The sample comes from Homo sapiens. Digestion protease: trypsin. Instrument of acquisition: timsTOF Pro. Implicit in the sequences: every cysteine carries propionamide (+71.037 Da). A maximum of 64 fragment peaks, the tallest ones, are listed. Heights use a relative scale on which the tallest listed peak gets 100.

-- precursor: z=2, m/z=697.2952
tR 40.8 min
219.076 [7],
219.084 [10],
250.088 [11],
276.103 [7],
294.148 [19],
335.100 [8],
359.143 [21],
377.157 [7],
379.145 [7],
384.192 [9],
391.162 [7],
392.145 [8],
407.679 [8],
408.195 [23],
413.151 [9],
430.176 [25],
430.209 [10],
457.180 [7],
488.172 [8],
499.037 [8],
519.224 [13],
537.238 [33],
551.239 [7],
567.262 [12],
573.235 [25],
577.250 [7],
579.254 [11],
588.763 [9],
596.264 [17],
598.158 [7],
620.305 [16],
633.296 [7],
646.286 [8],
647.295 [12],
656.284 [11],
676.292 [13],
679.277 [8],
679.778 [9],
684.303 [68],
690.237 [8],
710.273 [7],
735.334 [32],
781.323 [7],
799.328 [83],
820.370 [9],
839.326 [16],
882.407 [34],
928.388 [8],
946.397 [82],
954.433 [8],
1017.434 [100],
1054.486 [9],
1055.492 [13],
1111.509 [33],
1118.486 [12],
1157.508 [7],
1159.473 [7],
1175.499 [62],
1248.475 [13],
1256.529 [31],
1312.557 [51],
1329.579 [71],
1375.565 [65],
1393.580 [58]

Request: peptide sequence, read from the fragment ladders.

The neutral mass of the precursor (m/z 697.2952, 2+) is 1392.576 Da.

y-ion ladder, read starting at the C-terminus, from H2O plus a proton (19.018):
y2 294.148: +275.130 = a gap consistent with F + Q, or K + M(+15.99)
y3 408.195: +114.047 = N
y4 537.238: +129.043 = E
y5 684.303: +147.065 = F
y6 799.328: +115.025 = D
y7 946.397: +147.069 = F
y8 1017.434: +71.037 = A
y9 1118.486: +101.052 = T
y10 1175.499: +57.013 = G
Step from the last y ion to MH+: 218.08 = a gap consistent with A + M(+15.99), or M + S

b ladder from the N-terminus, baseline proton = 1.007:
b2 219.076: +218.069 = a gap consistent with A + M(+15.99), or M + S
b3 276.103: +57.027 = G
b 710.273: +434.170 = a stretch of undetermined residues

What the steps support is {218.069}GTAFDFEN{275.130}; they leave the rest open.

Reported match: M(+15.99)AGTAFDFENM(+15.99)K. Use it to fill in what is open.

M(+15.99)A weighs 218.073, for the gap of 218.069.
M(+15.99)K weighs 275.130, for the gap of 275.130.
Calculated mass 1392.569 Da; observed 1392.576 Da.

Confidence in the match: near certain
Matched peaks: [(1017.434, "y8"), (799.328, "y6"), (946.397, "y7"), (684.303, "y5"), (1175.499, "y10"), (1393.580, "precursor"), (537.238, "y4"), (1111.509, "y10-CH4SO"), (735.334, "y6-CH4SO"), (430.176, "b5-H2O"), (408.195, "y3"), (359.143, "b4-H2O"), (294.148, "y2"), (839.326, "b8-H2O"), (620.305, "y5-CH4SO"), (519.224, "y4-H2O"), (1118.486, "y9"), (579.254, "y10-H2O(2+)"), (1054.486, "y9-CH4SO"), (928.388, "y7-H2O"), (392.145, "internal-DFE"), (646.286, "b7-CH4SO"), (577.250, "b6-H2O"), (219.076, "b2"), (391.162, "y3-NH3"), (710.273, "b7"), (276.103, "b3"), (781.323, "y6-H2O"), (1157.508, "y10-H2O"), (551.239, "y9-NH3(2+)")]